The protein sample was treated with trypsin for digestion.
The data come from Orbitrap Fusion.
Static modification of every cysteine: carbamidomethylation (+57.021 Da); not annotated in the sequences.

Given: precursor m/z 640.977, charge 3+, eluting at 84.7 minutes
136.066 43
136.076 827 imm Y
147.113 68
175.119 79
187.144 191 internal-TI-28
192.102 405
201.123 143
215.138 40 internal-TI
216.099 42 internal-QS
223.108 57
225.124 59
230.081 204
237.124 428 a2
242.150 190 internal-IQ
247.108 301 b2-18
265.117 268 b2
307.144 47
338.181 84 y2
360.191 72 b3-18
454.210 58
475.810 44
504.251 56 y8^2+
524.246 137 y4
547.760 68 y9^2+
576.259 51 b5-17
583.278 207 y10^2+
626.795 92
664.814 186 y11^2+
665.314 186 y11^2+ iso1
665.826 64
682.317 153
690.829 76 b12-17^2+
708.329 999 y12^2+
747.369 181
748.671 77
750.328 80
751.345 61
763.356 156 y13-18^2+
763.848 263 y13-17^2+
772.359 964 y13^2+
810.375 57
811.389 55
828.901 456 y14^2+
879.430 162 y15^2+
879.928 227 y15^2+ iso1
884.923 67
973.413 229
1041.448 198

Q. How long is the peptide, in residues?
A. A total of 16 residues.

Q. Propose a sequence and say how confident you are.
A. YTIQSYASTRPEGERY (99%)

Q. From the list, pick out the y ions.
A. y2, y4, y8, y9, y10, y11, y12, y13, y14 and y15.